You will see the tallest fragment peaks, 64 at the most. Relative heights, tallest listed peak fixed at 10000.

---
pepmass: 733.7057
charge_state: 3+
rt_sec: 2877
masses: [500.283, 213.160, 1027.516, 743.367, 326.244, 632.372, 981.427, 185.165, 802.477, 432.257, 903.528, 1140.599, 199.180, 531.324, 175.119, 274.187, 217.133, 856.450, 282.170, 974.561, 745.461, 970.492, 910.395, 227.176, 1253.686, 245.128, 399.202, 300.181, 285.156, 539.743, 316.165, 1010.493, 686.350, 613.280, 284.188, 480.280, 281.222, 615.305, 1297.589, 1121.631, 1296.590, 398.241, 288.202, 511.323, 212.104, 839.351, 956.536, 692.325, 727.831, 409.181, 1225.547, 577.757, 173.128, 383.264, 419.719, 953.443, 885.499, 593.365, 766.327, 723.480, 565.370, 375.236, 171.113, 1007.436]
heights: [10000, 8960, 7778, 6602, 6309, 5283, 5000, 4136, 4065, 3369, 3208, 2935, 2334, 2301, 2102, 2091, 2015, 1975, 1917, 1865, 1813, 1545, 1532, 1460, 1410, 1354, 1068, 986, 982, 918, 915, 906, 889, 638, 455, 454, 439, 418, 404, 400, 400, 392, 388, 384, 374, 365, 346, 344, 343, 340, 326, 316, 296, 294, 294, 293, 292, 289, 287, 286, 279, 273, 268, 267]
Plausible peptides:
  GSADELHEAAPFATGLTVGSLR: 0.99
Mass error: -0.7 ppm | Intensity explained: 33% | From protein: Encapsulin nanocompartment cargo protein EncD (encD, Q1D9P3) | Location: 85-106 | Protein's organism: Myxococcus xanthus
Matched peaks:
175.12,y1
288.20,y2
375.24,y3
432.26,y4
531.32,y5
632.37,y6
745.46,y7
802.48,y8
903.53,y9
974.56,y10
1121.63,y11
839.35,b8
910.40,b9
981.43,b10
539.74,b11^2+
1225.55,b12
613.28,b12^2+
1296.59,b13
727.83,b15^2+
316.17,APF internal
409.18,HEAA internal
1297.59,b13 13C
Likely also present: VILIGNLGADPEVR, charge 2, m/z 733.42; its peaks: b2 213.16, y2 274.19, b3 326.24, y4 500.28, y6 686.35, b7 723.48, y7 743.37, y8 856.45, y9 970.49, y10 1027.52, y11 1140.60, y12 1253.69

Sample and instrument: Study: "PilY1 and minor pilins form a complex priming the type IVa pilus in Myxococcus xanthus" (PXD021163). The sample originates from Myxococcus xanthus DK 1622. Digestion of the proteins employed trypsin. Instrument used: Q Exactive.